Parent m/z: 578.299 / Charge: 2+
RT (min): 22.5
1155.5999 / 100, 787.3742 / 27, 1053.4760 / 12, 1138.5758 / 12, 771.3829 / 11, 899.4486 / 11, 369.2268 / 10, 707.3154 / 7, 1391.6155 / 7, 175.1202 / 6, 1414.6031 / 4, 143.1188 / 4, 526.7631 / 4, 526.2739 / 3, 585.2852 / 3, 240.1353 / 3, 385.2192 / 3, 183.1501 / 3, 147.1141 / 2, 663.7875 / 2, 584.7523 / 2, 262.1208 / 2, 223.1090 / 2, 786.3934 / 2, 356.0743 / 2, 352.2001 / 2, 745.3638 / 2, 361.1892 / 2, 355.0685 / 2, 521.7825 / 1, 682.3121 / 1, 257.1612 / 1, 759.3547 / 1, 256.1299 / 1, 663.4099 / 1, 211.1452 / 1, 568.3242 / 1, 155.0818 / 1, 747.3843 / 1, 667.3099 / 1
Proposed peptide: NK[Methyl]QWSEPPR (0.85)
Modifications: methylation on K2 | Molecular formula: C51H78N16O15 | Matched intensity: 66% | Bond coverage: 4 of 8 | Taxon: Homo sapiens | Neutral mass: 1154.583 Da
Fragment annotation:
1155.5999 / 100 precursor, 787.3742 / 27 b6, 1053.4760 / 12 n/a, 1138.5758 / 12 n/a, 771.3829 / 11 y6, 899.4486 / 11 y7, 369.2268 / 10 y3, 707.3154 / 7 n/a, 1391.6155 / 7 n/a, 175.1202 / 6 y1, 1414.6031 / 4 n/a, 143.1188 / 4 n/a, 526.7631 / 4 n/a, 526.2739 / 3 n/a, 585.2852 / 3 n/a, 240.1353 / 3 b2-NH3, 385.2192 / 3 b3, 183.1501 / 3 n/a, 147.1141 / 2 n/a, 663.7875 / 2 n/a, 584.7523 / 2 n/a, 262.1208 / 2 n/a, 223.1090 / 2 n/a, 786.3934 / 2 n/a, 356.0743 / 2 n/a, 352.2001 / 2 y3-NH3, 745.3638 / 2 n/a, 361.1892 / 2 n/a, 355.0685 / 2 n/a, 521.7825 / 1 n/a, 682.3121 / 1 n/a, 257.1612 / 1 b2, 759.3547 / 1 n/a, 256.1299 / 1 n/a, 663.4099 / 1 n/a, 211.1452 / 1 n/a, 568.3242 / 1 n/a, 155.0818 / 1 n/a, 747.3843 / 1 n/a, 667.3099 / 1 n/a

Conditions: Sample from Homo sapiens. Experimental condition: material: laser-microdissected glomeruli (FFPE kidney biopsy); clinical group: dense deposit disease. Proteins were proteolysed with trypsin.